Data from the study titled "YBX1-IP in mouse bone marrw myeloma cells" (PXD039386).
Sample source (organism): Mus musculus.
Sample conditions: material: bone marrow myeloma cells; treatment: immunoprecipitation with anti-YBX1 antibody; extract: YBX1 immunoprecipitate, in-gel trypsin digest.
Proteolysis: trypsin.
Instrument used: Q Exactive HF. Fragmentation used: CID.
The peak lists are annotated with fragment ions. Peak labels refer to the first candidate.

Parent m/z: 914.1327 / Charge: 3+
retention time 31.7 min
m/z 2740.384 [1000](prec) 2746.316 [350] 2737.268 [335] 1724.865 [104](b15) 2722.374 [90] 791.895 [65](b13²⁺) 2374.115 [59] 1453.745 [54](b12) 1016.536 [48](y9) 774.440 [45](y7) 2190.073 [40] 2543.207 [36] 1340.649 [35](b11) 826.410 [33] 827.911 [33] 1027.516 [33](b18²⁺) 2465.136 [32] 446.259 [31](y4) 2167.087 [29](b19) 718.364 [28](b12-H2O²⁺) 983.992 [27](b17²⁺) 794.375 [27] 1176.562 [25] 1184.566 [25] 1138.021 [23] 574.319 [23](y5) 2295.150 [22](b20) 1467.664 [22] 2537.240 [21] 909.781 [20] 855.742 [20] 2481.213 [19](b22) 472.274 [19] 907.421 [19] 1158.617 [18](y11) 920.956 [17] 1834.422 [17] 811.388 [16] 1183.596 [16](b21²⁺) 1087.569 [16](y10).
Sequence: KKHELEMDLESLEAANQSLQADLK (confidence 90%)
Mods: none
Chemical formula: C116H194N32O42S
Calculated monoisotopic mass: 2739.3749 Da
Mass error: +0.5 ppm
Share of listed intensity explained: 56%
Bond coverage: 11 of 23
Organism: Mus musculus
Measured neutral mass: 2739.376 Da
Residues the ladder does not order: K1-S11, N16-Q17, L23-K24